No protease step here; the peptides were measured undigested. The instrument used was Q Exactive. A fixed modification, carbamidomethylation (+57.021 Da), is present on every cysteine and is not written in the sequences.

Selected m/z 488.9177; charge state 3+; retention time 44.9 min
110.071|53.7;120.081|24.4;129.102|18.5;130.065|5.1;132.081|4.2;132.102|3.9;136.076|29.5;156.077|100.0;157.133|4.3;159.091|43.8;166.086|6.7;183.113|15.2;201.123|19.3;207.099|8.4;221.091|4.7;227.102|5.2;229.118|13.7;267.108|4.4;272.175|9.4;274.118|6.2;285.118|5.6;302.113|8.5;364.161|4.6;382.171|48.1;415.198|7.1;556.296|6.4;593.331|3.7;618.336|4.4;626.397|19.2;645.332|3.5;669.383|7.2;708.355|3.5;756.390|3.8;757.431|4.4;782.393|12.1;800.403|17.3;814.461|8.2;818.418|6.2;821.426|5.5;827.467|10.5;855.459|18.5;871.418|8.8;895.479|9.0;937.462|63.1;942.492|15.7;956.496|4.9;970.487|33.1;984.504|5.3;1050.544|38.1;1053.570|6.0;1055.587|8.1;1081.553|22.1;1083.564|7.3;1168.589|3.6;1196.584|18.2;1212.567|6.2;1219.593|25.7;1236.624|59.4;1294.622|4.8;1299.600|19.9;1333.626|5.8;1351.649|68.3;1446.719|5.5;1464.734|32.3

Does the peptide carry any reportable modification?
No modifications to list.

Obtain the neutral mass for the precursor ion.
First m/z − 1.00728, then × 3: 1463.731 Da.

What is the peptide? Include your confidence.
LDWIHRYVPEH (99%)

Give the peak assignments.
H immonium = 110.071 | Y immonium = 136.076 | y1+ = 156.077 | W immonium = 159.091 | a2+ = 201.123 | internal-PE = 227.102 | b2+ = 229.118 | y2-H2O+ = 267.108 | internal-DW-CO = 274.118 | y2+ = 285.118 | internal-DW = 302.113 | y3-H2O+ = 364.161 | y3+ = 382.171 | b3+ = 415.198 | internal-HRYV = 556.296 | internal-WIHR = 593.331 | y6-H2O+ = 782.393 | y6+ = 800.403 | y7+ = 937.462 | b7+ = 984.504 | y8+ = 1050.544 | b8+ = 1083.564 | y9-NH3+ = 1219.593 | y9+ = 1236.624 | y10-H2O+ = 1333.626 | y10+ = 1351.649 | prec+ = 1464.734

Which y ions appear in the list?
y1, y2, y3, y6, y7, y8, y9 and y10.

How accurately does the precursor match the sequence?
Error +0.2 ppm vs. calculated m/z 488.9176.

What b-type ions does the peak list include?
b2, b3, b7 and b8.